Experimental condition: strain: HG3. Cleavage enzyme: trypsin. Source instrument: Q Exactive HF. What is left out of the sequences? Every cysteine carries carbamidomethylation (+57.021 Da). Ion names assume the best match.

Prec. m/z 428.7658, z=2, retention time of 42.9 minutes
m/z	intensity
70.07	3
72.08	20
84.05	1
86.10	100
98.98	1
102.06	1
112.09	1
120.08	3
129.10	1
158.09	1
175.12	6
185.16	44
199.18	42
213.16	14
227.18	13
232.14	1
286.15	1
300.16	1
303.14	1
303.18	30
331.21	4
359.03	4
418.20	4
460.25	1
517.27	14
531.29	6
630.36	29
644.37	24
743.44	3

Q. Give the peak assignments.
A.
72.08  Imm-V
84.05  Imm-E-H2O
86.10  Imm-L/I
102.06  Imm-E
112.09  Imm-R-NH3
158.09  y1-NH3
175.12  y1
199.18  a2
227.18  b2
232.14  y2
300.16  internal LGE
331.21  y3
460.25  y4
517.27  y5
630.36  y6
743.44  y7

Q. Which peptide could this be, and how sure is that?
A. LILGEVGR - near certain, 99%

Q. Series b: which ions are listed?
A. b2.

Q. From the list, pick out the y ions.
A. y1, y2, y3, y4, y5, y6 and y7.